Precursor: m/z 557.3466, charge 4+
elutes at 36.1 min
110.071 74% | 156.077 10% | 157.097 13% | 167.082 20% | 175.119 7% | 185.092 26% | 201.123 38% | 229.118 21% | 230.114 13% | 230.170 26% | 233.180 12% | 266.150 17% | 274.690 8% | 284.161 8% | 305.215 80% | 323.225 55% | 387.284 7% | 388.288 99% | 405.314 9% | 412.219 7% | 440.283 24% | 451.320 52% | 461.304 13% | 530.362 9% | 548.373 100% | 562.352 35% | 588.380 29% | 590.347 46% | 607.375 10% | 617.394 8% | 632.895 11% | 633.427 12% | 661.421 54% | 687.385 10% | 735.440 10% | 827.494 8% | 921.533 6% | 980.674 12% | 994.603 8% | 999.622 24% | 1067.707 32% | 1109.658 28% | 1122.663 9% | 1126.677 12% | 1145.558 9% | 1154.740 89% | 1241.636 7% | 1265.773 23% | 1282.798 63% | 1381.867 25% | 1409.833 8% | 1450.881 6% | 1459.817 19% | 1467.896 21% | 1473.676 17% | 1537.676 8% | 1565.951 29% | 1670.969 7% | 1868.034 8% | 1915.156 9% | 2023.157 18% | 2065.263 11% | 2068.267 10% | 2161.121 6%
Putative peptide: VEK(tmtpro)PSVQSSK(tmtpro)PK(tmtpro) - 0.99
Chemical formula: C81[13C]21H175N19[15N]6O28
Theoretical neutral mass: 2225.3565 Da
Bonds covered: 9 of 11
Species: Rattus norvegicus
Residues whose order the peaks leave open: V1-E2, P4-S5
Ions assigned: 157.097 [int(PS-CO)], 167.082 [int(PS-H2O)], 185.092 [int(PS)], 201.123 [a(2)], 229.118 [b(2)], 266.150 [int(PSV-H2O)], 274.690 [y(2)^2], 284.161 [int(PSV)], 305.215 [cleaved tag], 412.219 [int(PSVQ)], 451.320 [y(1)], 530.362 [y(2)-H2O], 548.373 [y(2)], 562.352 [int(EK(tmtpro))], 607.375 [int(SSK(tmtpro))], 617.394 [int(K(tmtpro)PS)], 632.895 [y(6)-H2O^2], 633.427 [a(3)], 661.421 [b(3)], 827.494 [b(5)-H2O], 980.674 [y(3)], 999.622 [y(10)^2], 1067.707 [y(4)], 1154.740 [y(5)], 1265.773 [y(6)-NH3], 1282.798 [y(6)], 1381.867 [y(7)], 1450.881 [y(8)-H2O], 1565.951 [y(9)]

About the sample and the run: Taxonomy: Rattus norvegicus. Experimental condition: material: hippocampus; time: young adult (8 weeks old at start); tmt mix: ethanol gavage and water gavage rats; fraction: 11. Proteolytic enzyme: trypsin. Run on Q Exactive HF.